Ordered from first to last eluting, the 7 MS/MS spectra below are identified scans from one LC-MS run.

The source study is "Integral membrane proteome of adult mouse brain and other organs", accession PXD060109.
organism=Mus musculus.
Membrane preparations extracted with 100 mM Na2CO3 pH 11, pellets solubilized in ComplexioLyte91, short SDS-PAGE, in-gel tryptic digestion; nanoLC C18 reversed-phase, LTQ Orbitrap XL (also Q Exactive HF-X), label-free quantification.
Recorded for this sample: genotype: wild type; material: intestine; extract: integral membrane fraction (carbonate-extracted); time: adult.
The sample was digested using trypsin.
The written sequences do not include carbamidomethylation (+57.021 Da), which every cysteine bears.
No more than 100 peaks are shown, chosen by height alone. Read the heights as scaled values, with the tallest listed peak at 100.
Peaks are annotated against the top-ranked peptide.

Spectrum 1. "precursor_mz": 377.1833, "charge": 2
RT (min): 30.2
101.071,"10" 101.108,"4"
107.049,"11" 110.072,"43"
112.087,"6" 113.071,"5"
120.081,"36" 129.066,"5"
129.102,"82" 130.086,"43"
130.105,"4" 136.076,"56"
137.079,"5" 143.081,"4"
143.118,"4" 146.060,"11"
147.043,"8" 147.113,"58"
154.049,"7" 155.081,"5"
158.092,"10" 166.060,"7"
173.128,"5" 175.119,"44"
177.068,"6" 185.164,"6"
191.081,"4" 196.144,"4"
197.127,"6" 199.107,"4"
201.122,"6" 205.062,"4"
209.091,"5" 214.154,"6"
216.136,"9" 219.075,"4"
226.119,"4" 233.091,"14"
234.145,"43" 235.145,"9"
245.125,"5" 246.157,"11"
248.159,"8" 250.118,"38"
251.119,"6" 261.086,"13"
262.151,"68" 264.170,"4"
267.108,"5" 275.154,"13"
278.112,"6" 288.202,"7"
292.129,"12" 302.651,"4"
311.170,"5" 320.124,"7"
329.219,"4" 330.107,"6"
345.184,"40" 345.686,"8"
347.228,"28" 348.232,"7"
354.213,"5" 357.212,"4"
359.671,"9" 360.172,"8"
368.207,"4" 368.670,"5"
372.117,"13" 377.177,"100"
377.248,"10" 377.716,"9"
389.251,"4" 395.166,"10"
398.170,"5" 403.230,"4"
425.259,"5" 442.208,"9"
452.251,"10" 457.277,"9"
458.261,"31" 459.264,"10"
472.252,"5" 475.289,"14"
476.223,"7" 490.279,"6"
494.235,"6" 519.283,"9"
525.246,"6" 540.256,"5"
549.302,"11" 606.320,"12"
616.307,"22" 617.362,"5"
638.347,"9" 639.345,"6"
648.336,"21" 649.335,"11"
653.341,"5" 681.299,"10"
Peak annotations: y1+ at 147.113; y2+ at 248.159; y4+ at 452.251; y5+ at 549.302; y5++ at 275.154; y6+ at 606.320; b2+ at 205.062; y1-H2O+ at 129.102; y1-NH3+ at 130.086; b5-CH4SO+ at 442.208; a2+ at 177.068; precursor-CH4SO++ at 345.184; precursor-NH3++ at 368.670; imm. K at 101.108; imm. F at 120.081; y1-H2O+ M+1 at 130.105; precursor-CH4SO++ M+1 at 345.686
Suggested sequence: M(ox)GPGFTK (confident)
PTMs: oxidation on M1
Precursor neutral mass: 752.352 Da

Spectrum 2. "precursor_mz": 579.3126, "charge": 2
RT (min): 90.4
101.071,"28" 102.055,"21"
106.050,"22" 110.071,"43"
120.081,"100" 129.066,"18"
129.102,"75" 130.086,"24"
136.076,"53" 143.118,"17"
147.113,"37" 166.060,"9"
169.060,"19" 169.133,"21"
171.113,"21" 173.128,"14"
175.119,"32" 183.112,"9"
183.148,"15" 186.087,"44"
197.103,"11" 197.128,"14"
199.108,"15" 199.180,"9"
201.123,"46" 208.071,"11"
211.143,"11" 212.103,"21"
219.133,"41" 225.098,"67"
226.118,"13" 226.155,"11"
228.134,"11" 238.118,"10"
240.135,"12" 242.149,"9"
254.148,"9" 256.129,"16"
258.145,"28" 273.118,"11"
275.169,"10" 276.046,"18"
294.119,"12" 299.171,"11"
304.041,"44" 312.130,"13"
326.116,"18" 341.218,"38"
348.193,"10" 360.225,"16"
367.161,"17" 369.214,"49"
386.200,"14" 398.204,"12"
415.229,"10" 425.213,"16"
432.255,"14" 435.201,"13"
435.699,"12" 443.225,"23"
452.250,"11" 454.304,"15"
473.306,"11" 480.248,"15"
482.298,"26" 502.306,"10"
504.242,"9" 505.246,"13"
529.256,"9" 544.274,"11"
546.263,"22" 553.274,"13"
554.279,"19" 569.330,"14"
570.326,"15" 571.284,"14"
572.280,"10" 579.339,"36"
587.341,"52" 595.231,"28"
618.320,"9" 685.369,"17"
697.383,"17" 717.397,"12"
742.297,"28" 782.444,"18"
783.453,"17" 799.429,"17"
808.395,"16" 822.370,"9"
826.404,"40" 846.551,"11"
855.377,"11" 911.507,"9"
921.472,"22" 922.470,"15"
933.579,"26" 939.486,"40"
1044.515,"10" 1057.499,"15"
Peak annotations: y1+ at 106.050; y2+ at 219.133; y6+ at 587.341; b2+ at 186.087; b3+ at 273.118; b5+ at 443.225; b6+ at 571.284; b9+ at 826.404; b10+ at 939.486; y2-H2O+ at 201.123; y6-H2O+ at 569.330; y7-H2O+ at 697.383; b2-NH3+ at 169.060; b4-H2O+ at 312.130; b5-H2O+ at 425.213; b6-H2O+ at 553.274; b9-H2O+ at 808.395; b10-H2O+ at 921.472; a5+ at 415.229; PTG-H2O internal at 238.118; SGL-H2O internal at 240.135; PTG internal at 256.129; SGL internal at 258.145; GLQ internal at 299.171; PTGL internal at 369.214; QSGL internal at 386.200; PTGLL internal at 482.298; imm. Q at 101.071; b10-H2O+ M+1 at 922.470
Suggested sequence: GQSGLQPTGLLS (confident)
PTMs: none
Precursor neutral mass: 1156.611 Da
Likely also present: SHSIFLINVK/2 at m/z 579.34, with y1+ at 147.113; b2+ at 225.098; y3+ at 360.225; y4+ at 473.306; b5+ at 572.280; b6+ at 685.369; y8+ at 933.579

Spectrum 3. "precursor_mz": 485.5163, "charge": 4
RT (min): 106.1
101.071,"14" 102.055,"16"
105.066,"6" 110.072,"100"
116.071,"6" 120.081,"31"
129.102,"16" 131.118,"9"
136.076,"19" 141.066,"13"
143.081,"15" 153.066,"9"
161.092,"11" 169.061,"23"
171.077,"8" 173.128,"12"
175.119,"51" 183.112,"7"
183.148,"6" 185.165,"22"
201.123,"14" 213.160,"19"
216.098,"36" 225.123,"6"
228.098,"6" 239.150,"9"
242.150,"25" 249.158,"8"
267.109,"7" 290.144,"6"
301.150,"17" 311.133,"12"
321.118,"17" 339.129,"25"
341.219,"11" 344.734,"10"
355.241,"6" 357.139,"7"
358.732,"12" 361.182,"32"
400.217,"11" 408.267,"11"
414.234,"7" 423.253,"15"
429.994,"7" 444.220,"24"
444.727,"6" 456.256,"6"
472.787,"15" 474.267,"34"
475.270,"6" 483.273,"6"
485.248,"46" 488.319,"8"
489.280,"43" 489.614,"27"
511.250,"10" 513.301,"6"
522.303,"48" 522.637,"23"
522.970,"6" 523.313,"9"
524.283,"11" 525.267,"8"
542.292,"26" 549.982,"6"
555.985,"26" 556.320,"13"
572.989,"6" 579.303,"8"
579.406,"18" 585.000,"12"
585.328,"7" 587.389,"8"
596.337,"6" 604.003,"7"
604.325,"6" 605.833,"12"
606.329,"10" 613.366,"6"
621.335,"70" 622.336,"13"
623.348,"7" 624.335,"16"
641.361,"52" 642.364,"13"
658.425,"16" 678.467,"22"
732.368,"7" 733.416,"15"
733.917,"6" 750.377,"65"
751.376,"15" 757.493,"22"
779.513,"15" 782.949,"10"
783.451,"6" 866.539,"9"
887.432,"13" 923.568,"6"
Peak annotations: y1+ at 175.119; y2+ at 290.144; y3+ at 361.182; y4+ at 474.267; y5+ at 621.335; y6+ at 750.377; y7+ at 887.432; y7++ at 444.220; y10++ at 605.833; y11+++ at 456.256; y12++ at 733.416; y12+++ at 489.280; y13++ at 782.949; y13+++ at 522.303; y14+++ at 555.985; y15+++ at 585.000; y16+++ at 604.003; y6-H2O+ at 732.368; b2-H2O+ at 169.061; b4-H2O+ at 357.139; a1+ at 102.055; TV-CO internal at 173.128; TV-H2O internal at 183.112; TV internal at 201.123; HE internal at 267.109; VVR internal at 355.241; imm. H at 110.072; imm. F at 120.081; y4+ M+1 at 475.270; y12+++ M+1 at 489.614; y13+++ M+1 at 522.637; y13+++ M+2 at 522.970; y14+++ M+1 at 556.320; y10++ M+1 at 606.329; y5+ M+1 at 622.336; y12++ M+1 at 733.917; y6+ M+1 at 751.376; y13++ M+1 at 783.451
Suggested sequence: EGSTVVRPLLHEFLADR (confident)
PTMs: none
Precursor neutral mass: 1938.036 Da

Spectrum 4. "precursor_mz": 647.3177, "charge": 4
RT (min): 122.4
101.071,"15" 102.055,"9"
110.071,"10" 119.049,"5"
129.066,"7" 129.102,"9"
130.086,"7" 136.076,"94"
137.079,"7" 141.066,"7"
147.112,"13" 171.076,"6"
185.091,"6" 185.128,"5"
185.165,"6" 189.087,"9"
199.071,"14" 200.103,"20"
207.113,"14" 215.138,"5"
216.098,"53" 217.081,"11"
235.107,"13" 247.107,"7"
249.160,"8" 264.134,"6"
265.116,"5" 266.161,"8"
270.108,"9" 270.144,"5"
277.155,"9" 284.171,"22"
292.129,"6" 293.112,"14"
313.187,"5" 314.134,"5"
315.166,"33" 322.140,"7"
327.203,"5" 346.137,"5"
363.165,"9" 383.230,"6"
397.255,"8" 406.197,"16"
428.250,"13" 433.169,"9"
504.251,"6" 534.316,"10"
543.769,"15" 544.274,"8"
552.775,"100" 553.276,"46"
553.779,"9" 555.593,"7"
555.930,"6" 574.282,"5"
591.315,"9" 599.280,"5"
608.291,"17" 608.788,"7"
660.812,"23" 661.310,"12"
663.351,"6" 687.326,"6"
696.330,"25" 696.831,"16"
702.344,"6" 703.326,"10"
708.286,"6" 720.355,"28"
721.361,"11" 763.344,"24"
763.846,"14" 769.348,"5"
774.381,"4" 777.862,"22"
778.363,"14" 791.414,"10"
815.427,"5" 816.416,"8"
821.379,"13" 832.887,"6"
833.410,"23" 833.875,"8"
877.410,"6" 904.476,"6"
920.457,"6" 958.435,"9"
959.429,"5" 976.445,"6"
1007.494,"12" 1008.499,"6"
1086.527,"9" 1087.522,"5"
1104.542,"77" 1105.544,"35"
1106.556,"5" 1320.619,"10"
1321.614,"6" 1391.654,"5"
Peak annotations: y1+ at 147.112; y2+ at 284.171; y3+ at 397.255; y4+ at 534.316; y5+ at 663.351; y6+ at 791.414; y7+ at 920.457; y8+ at 1007.494; y8++ at 504.251; y9+ at 1104.542; y9++ at 552.775; y11+ at 1320.619; y11++ at 660.812; y12+ at 1391.654; y12++ at 696.330; y13++ at 777.862; y15++ at 877.410; b2+ at 216.098; b3+ at 315.166; b4+ at 428.250; b5+ at 591.315; b6+ at 720.355; b8+ at 904.476; y1-H2O+ at 129.102; y1-NH3+ at 130.086; y2-H2O+ at 266.161; y6-NH3+ at 774.381; y9-H2O+ at 1086.527; y9-H2O++ at 543.769; y10-H2O++ at 608.291; y12-H2O++ at 687.326; y13-NH3++ at 769.348; y14-H2O++ at 832.887; b2-NH3+ at 199.071; b5-NH3+ at 574.282; b6-H2O+ at 702.344; b6-NH3+ at 703.326; b7-H2O+ at 815.427; b7-NH3+ at 816.416; PS internal at 185.091; LA internal at 185.128; SE-CO internal at 189.087; AQ internal at 200.103; YA-CO internal at 207.113; SE internal at 217.081; YA internal at 235.107; LY-CO internal at 249.160; QY-CO internal at 264.134; YE-CO internal at 265.116; LY internal at 277.155; QY internal at 292.129; YE internal at 293.112; LAQ internal at 313.187; SEP internal at 314.134; YAS internal at 322.140; NVL internal at 327.203; AQY internal at 363.165; LYE internal at 406.197; imm. Q at 101.071; imm. E at 102.055; imm. H at 110.071; imm. Y at 136.076; imm. Y M+1 at 137.079; y9-H2O++ M+1 at 544.274; y9++ M+1 at 553.276; y9++ M+2 at 553.779; y10-H2O++ M+1 at 608.788; y11++ M+1 at 661.310; y12++ M+1 at 696.831; b6+ M+1 at 721.361; y13++ M+1 at 778.363; y8+ M+1 at 1008.499; y9-H2O+ M+1 at 1087.522; y9+ M+1 at 1105.544; y9+ M+2 at 1106.556; y11+ M+1 at 1321.614
Suggested sequence: TNVLYELAQYASEPSEQEHLHK (confident)
PTMs: none
Precursor neutral mass: 2585.242 Da

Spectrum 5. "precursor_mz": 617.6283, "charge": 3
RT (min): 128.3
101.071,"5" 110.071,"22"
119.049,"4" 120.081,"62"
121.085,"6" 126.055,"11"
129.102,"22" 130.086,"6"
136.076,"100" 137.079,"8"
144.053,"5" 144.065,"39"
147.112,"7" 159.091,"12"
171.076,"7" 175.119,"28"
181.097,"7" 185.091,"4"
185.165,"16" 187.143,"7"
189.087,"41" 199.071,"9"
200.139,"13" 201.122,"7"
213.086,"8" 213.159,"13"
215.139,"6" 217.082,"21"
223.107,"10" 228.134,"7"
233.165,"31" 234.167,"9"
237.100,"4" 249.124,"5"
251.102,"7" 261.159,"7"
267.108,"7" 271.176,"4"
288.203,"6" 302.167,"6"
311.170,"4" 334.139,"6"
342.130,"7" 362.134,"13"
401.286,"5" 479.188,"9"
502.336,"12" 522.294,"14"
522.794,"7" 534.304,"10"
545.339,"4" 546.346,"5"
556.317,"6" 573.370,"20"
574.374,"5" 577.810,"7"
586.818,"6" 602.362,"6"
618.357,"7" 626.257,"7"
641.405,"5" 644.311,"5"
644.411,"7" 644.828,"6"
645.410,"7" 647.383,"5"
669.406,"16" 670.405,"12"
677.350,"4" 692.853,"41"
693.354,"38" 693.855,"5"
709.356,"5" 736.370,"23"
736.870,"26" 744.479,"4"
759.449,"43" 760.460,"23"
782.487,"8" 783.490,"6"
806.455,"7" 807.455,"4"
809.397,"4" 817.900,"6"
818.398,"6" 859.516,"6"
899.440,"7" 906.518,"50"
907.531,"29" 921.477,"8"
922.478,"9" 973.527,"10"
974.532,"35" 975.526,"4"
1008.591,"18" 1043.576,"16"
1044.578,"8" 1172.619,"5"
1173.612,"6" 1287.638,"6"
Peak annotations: y1+ at 175.119; y2+ at 288.203; y3+ at 401.286; y4+ at 502.336; y5+ at 573.370; y6+ at 759.449; y7+ at 906.518; y8+ at 1043.576; y8++ at 522.294; y9+ at 1172.619; y9++ at 586.818; y10+ at 1287.638; y11++ at 692.853; y12++ at 736.370; y13++ at 817.900; b2+ at 217.082; y2-NH3+ at 271.176; y9-H2O++ at 577.810; b2-H2O+ at 199.071; b3-H2O+ at 362.134; a2+ at 189.087; SP internal at 185.091; TL-CO internal at 187.143; PD internal at 213.086; TL internal at 215.139; YS-CO internal at 223.107; YS internal at 251.102; EH internal at 267.108; PDE internal at 342.130; PDEH internal at 479.188; PDEHF internal at 626.257; imm. H at 110.071; imm. F at 120.081; imm. Y at 136.076; imm. W at 159.091; imm. F M+1 at 121.085; imm. Y M+1 at 137.079; y8++ M+1 at 522.794; y5+ M+1 at 574.374; y11++ M+1 at 693.354; y11++ M+2 at 693.855; y12++ M+1 at 736.870; y13++ M+1 at 818.398; y8+ M+1 at 1044.578; y9+ M+1 at 1173.612
Suggested sequence: DTYSPDEHFWATLIR (confident)
PTMs: none
Precursor neutral mass: 1849.863 Da

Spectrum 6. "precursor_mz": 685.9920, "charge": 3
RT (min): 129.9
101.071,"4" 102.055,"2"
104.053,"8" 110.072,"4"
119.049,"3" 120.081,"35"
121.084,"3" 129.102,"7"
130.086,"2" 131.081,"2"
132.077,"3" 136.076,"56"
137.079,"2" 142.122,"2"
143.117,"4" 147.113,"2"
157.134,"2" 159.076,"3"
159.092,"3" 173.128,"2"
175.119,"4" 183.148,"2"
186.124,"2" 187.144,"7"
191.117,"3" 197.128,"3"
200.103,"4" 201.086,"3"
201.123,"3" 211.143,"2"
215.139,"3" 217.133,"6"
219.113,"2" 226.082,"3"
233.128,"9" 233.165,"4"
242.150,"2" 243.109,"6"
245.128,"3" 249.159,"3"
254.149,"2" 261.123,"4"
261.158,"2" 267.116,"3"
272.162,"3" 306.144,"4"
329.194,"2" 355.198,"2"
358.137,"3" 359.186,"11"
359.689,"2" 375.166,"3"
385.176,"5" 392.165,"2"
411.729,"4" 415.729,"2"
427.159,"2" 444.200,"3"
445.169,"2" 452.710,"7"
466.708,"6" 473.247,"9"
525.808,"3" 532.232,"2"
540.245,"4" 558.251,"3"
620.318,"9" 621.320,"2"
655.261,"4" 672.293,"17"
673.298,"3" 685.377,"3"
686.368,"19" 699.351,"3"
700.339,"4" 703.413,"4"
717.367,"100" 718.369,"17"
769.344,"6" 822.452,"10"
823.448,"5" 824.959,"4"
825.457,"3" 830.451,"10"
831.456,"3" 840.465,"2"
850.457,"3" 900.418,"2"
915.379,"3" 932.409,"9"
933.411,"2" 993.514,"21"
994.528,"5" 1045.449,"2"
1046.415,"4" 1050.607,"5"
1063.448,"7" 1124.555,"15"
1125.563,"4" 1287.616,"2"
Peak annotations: y1+ at 175.119; y3+ at 329.194; y5+ at 473.247; y6+ at 620.318; y7+ at 717.367; y7++ at 359.186; y8+ at 830.451; y8++ at 415.729; y9+ at 993.514; y10+ at 1124.555; y11+ at 1287.616; b2+ at 243.109; b3+ at 358.137; b4+ at 445.169; b5+ at 558.251; b6+ at 672.293; b7+ at 769.344; b8+ at 932.409; b9+ at 1063.448; y4-NH3++ at 200.103; y7-H2O+ at 699.351; y7-NH3+ at 700.339; b2-NH3+ at 226.082; b4-H2O+ at 427.159; b5-H2O+ at 540.245; b6-NH3+ at 655.261; b8-NH3+ at 915.379; b9-H2O+ at 1045.449; b9-NH3+ at 1046.415; SI-CO internal at 173.128; LP-CO internal at 183.148; SI internal at 201.123; LP internal at 211.143; PF-CO internal at 217.133; PY-CO internal at 233.128; PF internal at 245.128; PY internal at 261.123; NPY internal at 375.166; PYM internal at 392.165; imm. Q at 101.071; imm. M at 104.053; imm. F at 120.081; imm. Y at 136.076; imm. F M+1 at 121.084; imm. Y M+1 at 137.079; y7++ M+1 at 359.689; y6+ M+1 at 621.320; b6+ M+1 at 673.298; y7+ M+1 at 718.369; y8+ M+1 at 831.456; b8+ M+1 at 933.411; y10+ M+1 at 1125.563
Suggested sequence: NQDSINPYMYLPFGSGPR (confident)
PTMs: none
Precursor neutral mass: 2054.954 Da

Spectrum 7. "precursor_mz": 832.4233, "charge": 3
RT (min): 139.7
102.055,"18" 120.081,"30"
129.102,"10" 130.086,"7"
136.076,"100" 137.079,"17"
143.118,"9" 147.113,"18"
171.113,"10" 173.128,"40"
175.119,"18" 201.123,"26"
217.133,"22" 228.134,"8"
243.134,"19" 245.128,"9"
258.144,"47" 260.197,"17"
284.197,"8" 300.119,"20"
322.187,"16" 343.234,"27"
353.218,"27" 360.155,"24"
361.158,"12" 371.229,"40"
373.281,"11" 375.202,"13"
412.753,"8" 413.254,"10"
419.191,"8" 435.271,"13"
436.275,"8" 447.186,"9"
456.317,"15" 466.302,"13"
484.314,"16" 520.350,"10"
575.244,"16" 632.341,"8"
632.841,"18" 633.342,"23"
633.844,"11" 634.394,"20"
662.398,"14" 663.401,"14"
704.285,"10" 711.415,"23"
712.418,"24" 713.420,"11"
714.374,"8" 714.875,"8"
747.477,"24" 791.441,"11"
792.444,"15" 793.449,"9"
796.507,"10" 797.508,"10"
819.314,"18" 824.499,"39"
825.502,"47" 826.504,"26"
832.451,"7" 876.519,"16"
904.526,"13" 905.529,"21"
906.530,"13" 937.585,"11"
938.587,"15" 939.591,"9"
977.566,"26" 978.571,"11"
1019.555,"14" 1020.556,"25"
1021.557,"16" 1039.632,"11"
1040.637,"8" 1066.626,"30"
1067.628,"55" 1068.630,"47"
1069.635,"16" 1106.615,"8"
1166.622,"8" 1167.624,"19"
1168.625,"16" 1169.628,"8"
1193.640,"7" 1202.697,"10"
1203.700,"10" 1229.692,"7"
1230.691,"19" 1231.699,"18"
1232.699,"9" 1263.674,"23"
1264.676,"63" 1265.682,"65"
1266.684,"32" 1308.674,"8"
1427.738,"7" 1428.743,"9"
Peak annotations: y1+ at 147.113; y2+ at 260.197; y3+ at 373.281; y4+ at 520.350; y5+ at 634.394; y6+ at 747.477; y7+ at 876.519; y8+ at 977.566; y9+ at 1106.615; y10+ at 1193.640; y11+ at 1308.674; b2+ at 201.123; b3+ at 258.144; b4+ at 371.229; b5+ at 484.314; y1-H2O+ at 129.102; y1-NH3+ at 130.086; b4-H2O+ at 353.218; b5-H2O+ at 466.302; a2+ at 173.128; a4+ at 343.234; a5+ at 456.317; IGL internal at 284.197; PSD internal at 300.119; INF internal at 375.202; PSDF internal at 447.186; PSDFQ internal at 575.244; PSDFQE internal at 704.285; imm. E at 102.055; imm. F at 120.081; y8+ M+1 at 978.571
Suggested sequence: SIGLLPSDFQEDSETEINFLLK (confident)
PTMs: none
Precursor neutral mass: 2494.248 Da
Likely also present: VRVPTTGIIEYPFDLENIIFR/3 at m/z 831.46, with y1+ at 175.119; y2+ at 322.187; y3+ at 435.271; y5+ at 662.398; b7+ at 711.415; y6+ at 791.441; b8+ at 824.499; y7+ at 904.526; b9+ at 937.585; y8+ at 1019.555; b10+ at 1066.626; y9+ at 1166.622; b11+ at 1229.692; y10+ at 1263.674